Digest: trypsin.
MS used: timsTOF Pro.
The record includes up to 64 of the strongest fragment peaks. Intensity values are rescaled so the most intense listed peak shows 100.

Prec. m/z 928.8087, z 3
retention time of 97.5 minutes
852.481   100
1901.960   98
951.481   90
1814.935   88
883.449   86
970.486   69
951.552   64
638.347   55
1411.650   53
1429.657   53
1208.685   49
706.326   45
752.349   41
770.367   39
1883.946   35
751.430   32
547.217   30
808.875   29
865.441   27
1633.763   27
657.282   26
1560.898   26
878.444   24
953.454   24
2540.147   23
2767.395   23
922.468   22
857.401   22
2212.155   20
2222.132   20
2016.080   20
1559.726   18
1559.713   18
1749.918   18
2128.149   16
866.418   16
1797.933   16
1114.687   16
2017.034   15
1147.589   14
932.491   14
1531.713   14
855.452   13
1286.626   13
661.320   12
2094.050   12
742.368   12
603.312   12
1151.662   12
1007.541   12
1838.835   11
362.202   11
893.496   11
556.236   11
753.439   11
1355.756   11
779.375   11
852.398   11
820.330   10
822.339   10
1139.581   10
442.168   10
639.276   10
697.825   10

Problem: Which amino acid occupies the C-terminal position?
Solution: Residue: lysine (K).

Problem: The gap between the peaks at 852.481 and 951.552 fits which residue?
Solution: Taking the difference yields 99.071, in agreement with valine (V), residue mass 99.068.

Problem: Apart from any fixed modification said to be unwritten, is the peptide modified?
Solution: Yes. To be listed: cyclisation to pyroglutamate on the N-terminus and oxidation on M11.

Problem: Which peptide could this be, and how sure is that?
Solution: {"(pyro)-QKDSNTLLSPM(ox)NTFGSLVTLYLGASK": "99%"}

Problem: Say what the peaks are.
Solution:
m/z 362.202: y4
m/z 556.236: b5
m/z 638.347: y6
m/z 639.276: b6-H2O
m/z 657.282: b6
m/z 706.326: b13-H2O^2
m/z 742.368: a7
m/z 751.430: y7
m/z 752.349: b7-H2O
m/z 770.367: b7
m/z 808.875: b15-NH3^2
m/z 852.481: y8
m/z 855.452: a8
m/z 865.441: b8-H2O
m/z 866.418: b8-NH3
m/z 883.449: b8
m/z 951.481: y18^2
m/z 951.552: y9
m/z 953.454: b9-NH3
m/z 970.486: b9
m/z 1151.662: y11
m/z 1208.685: y12
m/z 1355.756: y13
m/z 1411.650: b13-H2O
m/z 1429.657: b13
m/z 1559.713: b14-NH3
m/z 1633.763: b15
m/z 1814.935: y17
m/z 1883.946: y18-H2O
m/z 1901.960: y18
m/z 2128.149: y20
m/z 2212.155: y21-NH3